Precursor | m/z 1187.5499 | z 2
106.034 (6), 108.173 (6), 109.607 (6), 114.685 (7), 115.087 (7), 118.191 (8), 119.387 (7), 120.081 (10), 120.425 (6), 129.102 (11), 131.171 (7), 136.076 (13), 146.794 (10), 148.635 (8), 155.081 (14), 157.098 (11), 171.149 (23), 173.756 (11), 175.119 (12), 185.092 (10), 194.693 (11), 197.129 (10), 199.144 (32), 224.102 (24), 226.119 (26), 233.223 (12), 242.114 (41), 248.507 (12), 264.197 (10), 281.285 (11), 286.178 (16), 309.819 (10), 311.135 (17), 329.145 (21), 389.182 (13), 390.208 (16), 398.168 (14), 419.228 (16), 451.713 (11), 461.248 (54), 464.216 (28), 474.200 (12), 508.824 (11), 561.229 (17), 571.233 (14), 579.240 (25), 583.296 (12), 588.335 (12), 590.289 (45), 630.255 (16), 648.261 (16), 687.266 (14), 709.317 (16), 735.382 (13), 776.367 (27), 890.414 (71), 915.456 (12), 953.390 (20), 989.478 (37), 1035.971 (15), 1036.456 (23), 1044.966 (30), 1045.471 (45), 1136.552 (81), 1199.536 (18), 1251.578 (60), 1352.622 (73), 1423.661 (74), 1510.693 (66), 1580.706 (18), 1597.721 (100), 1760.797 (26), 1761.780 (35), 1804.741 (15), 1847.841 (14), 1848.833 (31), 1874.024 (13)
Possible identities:
1. VVSPGSSYSSATDFVNWEATNR 0.99
Modifications: none
Formula: C103H152N28O37
Precursor error: -0.9 ppm
Neutral mass: 2373.085 Da
Specificity: one end was not made by the enzyme
Residues whose order the peaks leave open: P4-S7, T20-N21
Peaks accounted for:
1597.721	y14
1136.552	y9
1423.661	y12
1352.622	y11
890.414	y7
1510.693	y13
1251.578	y10
461.248	y4
590.289	y5
1045.471	y19(2+)+i
242.114	internal SPG
989.478	y8
199.144	b2
1044.966	y19(2+)
776.367	y6
1760.797	y15
579.240	internal PGSSYS
224.102	internal SPG-H2O
1036.456	y19-NH3(2+)
171.149	a2
329.145	internal SPGS
286.178	b3
390.208	y3
1035.971	y19-H2O(2+)
155.081	internal PG
136.076	imm. Y
175.119	y1
157.098	internal SP-CO
185.092	internal SP
120.081	imm. F

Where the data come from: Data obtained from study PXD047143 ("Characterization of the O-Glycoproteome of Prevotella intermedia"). Taxonomy: Prevotella intermedia ATCC 25611 = DSM 20706. Protein cleavage by trypsin. Instrument for these spectra: Orbitrap Fusion Lumos.